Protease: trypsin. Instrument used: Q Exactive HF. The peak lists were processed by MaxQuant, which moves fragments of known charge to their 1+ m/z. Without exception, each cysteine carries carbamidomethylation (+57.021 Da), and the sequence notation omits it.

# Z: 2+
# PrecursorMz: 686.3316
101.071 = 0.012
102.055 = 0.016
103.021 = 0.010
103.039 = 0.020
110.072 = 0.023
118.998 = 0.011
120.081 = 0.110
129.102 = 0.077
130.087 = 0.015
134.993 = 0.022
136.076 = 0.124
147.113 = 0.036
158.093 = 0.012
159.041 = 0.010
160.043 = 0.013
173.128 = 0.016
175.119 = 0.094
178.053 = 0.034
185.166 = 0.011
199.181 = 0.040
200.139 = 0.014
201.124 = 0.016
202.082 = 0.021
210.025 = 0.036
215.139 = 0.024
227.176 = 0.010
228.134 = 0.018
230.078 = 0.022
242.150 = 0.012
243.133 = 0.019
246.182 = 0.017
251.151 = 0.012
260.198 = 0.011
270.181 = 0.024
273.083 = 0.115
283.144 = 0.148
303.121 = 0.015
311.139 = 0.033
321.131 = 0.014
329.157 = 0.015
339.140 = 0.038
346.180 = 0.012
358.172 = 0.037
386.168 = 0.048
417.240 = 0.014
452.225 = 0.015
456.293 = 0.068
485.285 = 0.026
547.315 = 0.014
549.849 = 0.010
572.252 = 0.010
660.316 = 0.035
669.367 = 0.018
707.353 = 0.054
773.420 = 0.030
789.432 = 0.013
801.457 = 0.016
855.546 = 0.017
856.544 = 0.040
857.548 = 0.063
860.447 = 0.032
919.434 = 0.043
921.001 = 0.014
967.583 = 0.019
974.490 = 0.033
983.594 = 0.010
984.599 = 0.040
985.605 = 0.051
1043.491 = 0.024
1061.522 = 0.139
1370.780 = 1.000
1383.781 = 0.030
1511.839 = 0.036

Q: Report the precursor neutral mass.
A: Multiplying (m/z − 1.00728) by 2 gives a neutral mass of 1370.649 Da.

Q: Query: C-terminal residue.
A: Arginine, i.e. R.

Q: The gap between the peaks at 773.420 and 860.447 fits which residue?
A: The spacing comes out at 87.027. That corresponds to serine (S), residue mass 87.032.

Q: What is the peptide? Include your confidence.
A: {"FYSNSLNEIER": 0.99}

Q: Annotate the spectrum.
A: a2 at 283.144; y9 at 1061.522; imm Y at 136.076; imm F at 120.081; y1 at 175.119; b2 at 311.139; y8 at 974.490; y7 at 860.447; y6 at 773.420; imm E at 102.055; y1-NH3 at 158.093